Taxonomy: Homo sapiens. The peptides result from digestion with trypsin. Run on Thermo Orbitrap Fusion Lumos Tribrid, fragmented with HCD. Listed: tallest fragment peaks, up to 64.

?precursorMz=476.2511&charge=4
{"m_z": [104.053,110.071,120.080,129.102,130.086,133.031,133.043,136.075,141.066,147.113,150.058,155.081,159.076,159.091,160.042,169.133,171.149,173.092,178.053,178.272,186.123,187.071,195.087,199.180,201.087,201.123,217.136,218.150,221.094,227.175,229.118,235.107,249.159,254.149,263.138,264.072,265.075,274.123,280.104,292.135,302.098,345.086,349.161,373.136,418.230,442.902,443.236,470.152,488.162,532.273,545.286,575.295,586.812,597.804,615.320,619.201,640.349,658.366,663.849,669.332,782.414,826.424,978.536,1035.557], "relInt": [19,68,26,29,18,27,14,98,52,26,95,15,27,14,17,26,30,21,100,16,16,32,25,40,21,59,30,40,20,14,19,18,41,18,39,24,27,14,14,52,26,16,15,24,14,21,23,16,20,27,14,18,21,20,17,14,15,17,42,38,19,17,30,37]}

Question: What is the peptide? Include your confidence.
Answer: ADIIYPGHGPVIHNAEAK
Conf.: very strong, 99%

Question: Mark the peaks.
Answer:
- 147.113: y1
- 218.150: y2
- 418.230: y4
- 532.273: y5
- 669.332: y6
- 782.414: y7
- 978.536: y9
- 1035.557: y10
- 586.812: y11^2
- 615.320: y12^2
- 663.849: y13^2
- 442.902: y13^3
- 187.071: b2
- 129.102: y1-18
- 130.086: y1-17
- 201.123: y2-17
- 159.076: a2
- 254.149: int. GPV
- 349.161: int. PGHG
- 545.286: int. PGHGPV
- 110.071: immonium H
- 136.075: immonium Y
- 443.236: y13^3+i

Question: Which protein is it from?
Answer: Endoribonuclease LACTB2 (LACTB2, Q53H82), residues 192 to 209.

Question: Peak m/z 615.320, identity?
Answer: m/z 615.320 is identified as y12^2, representing the last 12 residues (GHGPVIHNAEAK), charge 2+.